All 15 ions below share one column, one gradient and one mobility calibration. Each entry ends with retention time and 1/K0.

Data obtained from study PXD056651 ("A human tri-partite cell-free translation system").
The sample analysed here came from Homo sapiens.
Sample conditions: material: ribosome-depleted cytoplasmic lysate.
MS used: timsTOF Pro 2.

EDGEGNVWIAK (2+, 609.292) RT 46.0 min; 1/K0 = 0.910
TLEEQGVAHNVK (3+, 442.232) RT 19.1 min; 1/K0 = 0.756
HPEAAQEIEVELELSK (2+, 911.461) RT 69.0 min; 1/K0 = 1.118
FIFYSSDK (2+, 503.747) RT 56.9 min; 1/K0 = 0.839
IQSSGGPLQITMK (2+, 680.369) RT 59.3 min; 1/K0 = 0.967
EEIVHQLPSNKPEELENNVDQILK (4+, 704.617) RT 73.8 min; 1/K0 = 0.932
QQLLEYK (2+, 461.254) RT 37.2 min; 1/K0 = 0.808
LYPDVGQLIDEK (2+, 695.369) RT 78.3 min; 1/K0 = 0.965
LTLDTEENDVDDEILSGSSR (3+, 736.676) RT 95.7 min; 1/K0 = 0.877
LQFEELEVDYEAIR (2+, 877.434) RT 90.7 min; 1/K0 = 1.102
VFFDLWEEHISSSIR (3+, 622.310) RT 94.9 min; 1/K0 = 0.886
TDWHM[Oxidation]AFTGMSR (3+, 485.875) RT 53.0 min; 1/K0 = 0.747
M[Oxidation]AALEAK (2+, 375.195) RT 12.3 min; 1/K0 = 0.714
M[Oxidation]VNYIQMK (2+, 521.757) RT 41.0 min; 1/K0 = 0.835
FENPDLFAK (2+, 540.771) RT 59.8 min; 1/K0 = 0.868